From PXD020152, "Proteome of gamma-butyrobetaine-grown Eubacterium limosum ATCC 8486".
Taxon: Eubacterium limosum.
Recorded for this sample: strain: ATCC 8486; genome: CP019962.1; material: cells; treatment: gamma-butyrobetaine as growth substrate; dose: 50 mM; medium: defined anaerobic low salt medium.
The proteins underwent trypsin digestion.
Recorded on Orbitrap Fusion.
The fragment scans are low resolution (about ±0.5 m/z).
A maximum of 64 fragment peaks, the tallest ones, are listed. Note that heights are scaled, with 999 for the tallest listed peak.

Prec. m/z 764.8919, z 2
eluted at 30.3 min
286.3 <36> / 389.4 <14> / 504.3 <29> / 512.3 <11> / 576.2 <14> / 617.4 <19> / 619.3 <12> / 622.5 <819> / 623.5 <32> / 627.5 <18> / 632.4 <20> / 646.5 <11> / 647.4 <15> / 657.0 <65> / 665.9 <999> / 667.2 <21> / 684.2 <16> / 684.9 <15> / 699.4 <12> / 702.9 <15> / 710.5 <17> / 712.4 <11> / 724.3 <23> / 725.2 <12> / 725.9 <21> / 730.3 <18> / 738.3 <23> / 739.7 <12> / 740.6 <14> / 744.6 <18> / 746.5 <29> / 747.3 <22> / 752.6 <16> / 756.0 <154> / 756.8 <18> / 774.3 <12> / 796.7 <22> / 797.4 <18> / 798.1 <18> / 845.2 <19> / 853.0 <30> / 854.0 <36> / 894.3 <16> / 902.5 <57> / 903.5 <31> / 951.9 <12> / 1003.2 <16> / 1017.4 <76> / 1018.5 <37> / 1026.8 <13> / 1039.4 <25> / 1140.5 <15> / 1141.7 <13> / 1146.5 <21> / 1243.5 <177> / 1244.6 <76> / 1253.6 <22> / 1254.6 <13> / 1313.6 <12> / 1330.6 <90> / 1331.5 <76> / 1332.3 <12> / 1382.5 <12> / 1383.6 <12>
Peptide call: VVSPEN[Deamidated]GDLLDIEK - confident, 98%
Calculated monoisotopic mass: 1527.7668 Da
Precursor error: +1.6 ppm
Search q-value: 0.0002
Residues the ladder does not order: G7-L10, D11-I12, E13-K14
Identified fragments:
* 286.3 = b3
* 504.3 = y4
* 622.5 = y11(2+)
* 665.9 = y12(2+)
* 756.0 = prec-18(2+)
* 902.5 = y8
* 903.5 = y8 13C
* 1017.4 = y9
* 1018.5 = y9 13C
* 1146.5 = y10
* 1243.5 = y11
* 1244.6 = y11 13C
* 1253.6 = b12
* 1254.6 = b12 13C
* 1330.6 = y12
* 1331.5 = y12 13C